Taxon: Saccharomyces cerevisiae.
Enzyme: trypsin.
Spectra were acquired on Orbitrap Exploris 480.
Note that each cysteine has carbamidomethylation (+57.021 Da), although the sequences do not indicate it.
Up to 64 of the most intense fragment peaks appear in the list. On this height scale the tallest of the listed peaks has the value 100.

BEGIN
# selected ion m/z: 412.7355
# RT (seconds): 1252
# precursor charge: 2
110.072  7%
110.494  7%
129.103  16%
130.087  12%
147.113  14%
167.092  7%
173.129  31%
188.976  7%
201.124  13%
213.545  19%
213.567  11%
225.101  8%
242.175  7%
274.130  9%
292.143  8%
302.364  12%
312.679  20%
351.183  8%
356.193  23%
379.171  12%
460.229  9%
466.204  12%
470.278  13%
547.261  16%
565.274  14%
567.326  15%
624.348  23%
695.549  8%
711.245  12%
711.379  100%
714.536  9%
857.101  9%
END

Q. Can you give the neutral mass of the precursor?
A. The neutral mass is 823.456 Da, from (m/z − 1.00728) × 2.

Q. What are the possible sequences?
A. LSGPHSVK
Estimated probability: 0.99

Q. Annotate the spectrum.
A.
110.07 → immonium H
129.10 → y_1-H2O
130.09 → y_1-NH3
147.11 → y_1
173.13 → a_2
201.12 → b_2
292.14 → GPH internal
312.68 → y_6++
356.19 → y_7++
379.17 → SGPH internal
470.28 → y_4
567.33 → y_5
624.35 → y_6
711.38 → y_7

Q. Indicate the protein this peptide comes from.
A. Aminomethyltransferase, mitochondrial (GCV1, P48015), residues 73 to 80.

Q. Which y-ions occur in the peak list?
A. y1, y4, y5, y6 and y7.

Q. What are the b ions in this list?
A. b2.